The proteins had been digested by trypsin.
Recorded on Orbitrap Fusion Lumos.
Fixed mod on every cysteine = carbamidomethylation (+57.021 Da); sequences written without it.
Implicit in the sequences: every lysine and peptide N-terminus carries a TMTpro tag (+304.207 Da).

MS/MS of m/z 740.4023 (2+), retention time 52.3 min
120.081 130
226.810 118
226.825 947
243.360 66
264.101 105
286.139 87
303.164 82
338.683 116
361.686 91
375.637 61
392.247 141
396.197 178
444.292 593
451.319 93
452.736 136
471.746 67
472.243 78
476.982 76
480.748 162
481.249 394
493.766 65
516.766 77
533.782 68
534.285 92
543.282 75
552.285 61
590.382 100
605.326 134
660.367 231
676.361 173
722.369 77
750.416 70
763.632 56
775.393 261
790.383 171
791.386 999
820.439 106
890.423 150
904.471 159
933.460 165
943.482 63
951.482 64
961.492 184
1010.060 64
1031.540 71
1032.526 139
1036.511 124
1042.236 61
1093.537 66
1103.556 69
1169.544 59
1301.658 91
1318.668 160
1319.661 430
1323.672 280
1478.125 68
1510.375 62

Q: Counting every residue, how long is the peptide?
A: Its length is 11 residues.

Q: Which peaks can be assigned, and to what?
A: 286.14 (internal DGI), 392.25 (b(1)), 444.29 (y(4)), 590.38 (b(3)), 660.37 (y(6)), 775.39 (y(7)), 820.44 (b(5)), 890.42 (y(8)), 1036.51 (b(7)), 1093.54 (b(8))

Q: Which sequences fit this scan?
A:
#1 SVVN[Deamidated]DTDGIVR, 0.99

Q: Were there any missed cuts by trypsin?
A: The peptide contains none.